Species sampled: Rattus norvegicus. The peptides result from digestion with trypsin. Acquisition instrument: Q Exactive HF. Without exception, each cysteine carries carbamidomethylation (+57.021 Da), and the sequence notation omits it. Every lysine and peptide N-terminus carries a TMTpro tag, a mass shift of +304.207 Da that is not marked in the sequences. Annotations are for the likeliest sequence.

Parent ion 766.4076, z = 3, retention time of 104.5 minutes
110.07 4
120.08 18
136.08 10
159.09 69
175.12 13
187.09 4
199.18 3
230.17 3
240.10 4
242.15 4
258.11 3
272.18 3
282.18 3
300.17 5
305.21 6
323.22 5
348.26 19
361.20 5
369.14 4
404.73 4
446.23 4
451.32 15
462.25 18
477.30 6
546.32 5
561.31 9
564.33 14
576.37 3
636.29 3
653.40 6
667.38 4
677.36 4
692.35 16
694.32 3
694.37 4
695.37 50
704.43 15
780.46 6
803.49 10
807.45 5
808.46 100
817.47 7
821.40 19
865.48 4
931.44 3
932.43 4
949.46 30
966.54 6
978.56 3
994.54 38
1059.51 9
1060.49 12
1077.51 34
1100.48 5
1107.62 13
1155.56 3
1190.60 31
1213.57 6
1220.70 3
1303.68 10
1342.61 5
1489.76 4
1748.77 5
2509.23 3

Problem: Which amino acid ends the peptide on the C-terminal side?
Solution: R = arginine.

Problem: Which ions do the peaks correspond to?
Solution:
m/z 159.09: imm W
m/z 175.12: y1
m/z 240.10: internal QE-H2O
m/z 242.15: internal LQ
m/z 258.11: internal QE
m/z 272.18: internal LW-CO
m/z 300.17: internal LW
m/z 305.21: intact tag
m/z 361.20: y2
m/z 462.25: y3
m/z 477.30: b2
m/z 546.32: b3-H2O
m/z 561.31: y4
m/z 564.33: b3
m/z 667.38: a4
m/z 677.36: b4-H2O
m/z 692.35: y5
m/z 695.37: b4
m/z 780.46: a5
m/z 808.46: b5
m/z 821.40: y6
m/z 931.44: y7-H2O
m/z 932.43: y7-NH3
m/z 949.46: y7
m/z 966.54: a6
m/z 994.54: b6
m/z 1059.51: y8-H2O
m/z 1060.49: y8-NH3
m/z 1077.51: y8
m/z 1107.62: b7
m/z 1190.60: y9
m/z 1220.70: b8
m/z 1303.68: y10
m/z 1489.76: y11

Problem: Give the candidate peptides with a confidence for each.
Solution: TASMLWLLQQEMVTWR
Match confidence: 99%

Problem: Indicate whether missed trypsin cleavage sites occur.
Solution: It has none.

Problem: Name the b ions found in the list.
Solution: b2, b3, b4, b5, b6, b7 and b8.

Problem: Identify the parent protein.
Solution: Nuclear pore complex protein Nup107 (Nup107, P52590), residues 206 to 221.